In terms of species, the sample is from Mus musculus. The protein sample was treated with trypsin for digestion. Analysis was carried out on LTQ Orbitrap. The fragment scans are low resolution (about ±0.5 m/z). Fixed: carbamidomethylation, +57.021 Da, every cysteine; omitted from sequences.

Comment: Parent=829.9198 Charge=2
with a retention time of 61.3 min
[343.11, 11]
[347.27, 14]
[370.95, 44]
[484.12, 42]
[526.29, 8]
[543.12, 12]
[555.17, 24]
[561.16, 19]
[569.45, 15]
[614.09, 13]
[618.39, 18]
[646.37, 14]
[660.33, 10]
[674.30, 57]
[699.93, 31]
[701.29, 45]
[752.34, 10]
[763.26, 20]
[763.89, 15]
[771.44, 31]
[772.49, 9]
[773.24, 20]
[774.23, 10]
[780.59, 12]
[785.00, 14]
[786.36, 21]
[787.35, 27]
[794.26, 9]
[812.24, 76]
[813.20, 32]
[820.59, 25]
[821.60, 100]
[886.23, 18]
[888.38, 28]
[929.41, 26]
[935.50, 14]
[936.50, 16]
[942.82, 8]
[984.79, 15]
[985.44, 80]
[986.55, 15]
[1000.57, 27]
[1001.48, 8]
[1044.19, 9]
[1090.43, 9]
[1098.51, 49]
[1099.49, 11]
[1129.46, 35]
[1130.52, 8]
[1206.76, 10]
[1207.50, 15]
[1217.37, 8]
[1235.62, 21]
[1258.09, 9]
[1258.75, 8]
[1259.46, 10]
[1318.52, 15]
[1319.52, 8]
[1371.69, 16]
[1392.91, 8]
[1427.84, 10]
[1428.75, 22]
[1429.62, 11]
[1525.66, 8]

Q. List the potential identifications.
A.
#1 LFYHIVDSDEVSTK(+6.02)	99%

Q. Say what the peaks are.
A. 543.12 b4-H2O | 561.16 b4 | 569.45 y5 | 618.39 y11 2+ | 646.37 a5 | 674.30 b5 | 699.93 y12 2+ | 771.44 y7 | 772.49 y7 isotope | 773.24 b6 | 774.23 b6 isotope | 886.23 y8 | 888.38 b7 | 985.44 y9 | 986.55 y9 isotope | 1090.43 b9 | 1098.51 y10 | 1099.49 y10 isotope | 1217.37 y11-H2O | 1235.62 y11 | 1318.52 b11 | 1319.52 b11 isotope

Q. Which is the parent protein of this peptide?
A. Structural maintenance of chromosomes protein 3 (Smc3, Q9CW03), residues 558 to 571.

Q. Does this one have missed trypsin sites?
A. None were missed.

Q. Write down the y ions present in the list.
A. y5, y7, y8, y9, y10, y11 and y12.